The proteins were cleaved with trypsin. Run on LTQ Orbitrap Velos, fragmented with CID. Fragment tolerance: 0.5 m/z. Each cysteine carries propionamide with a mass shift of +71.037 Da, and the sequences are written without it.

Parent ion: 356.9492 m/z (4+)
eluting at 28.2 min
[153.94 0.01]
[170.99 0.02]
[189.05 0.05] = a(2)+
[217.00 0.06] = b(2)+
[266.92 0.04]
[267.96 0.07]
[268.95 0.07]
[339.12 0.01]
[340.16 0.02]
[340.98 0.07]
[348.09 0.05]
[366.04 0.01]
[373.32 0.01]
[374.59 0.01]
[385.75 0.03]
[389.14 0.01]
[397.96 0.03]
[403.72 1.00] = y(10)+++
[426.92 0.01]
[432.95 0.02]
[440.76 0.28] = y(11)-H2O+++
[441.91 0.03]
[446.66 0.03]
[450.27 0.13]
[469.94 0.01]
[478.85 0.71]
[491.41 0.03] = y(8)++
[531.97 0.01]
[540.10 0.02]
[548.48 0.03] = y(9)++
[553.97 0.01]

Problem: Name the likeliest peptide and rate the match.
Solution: SELNVHKDLLEK
Confidence: 99%

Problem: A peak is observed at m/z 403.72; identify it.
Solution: That peak, m/z 403.72, is y(10)+++: the last 10 residues (LNVHKDLLEK), charge 3+.

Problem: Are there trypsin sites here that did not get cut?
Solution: Missed sites: 1, after K7.

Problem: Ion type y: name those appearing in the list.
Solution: y8, y9 and y10.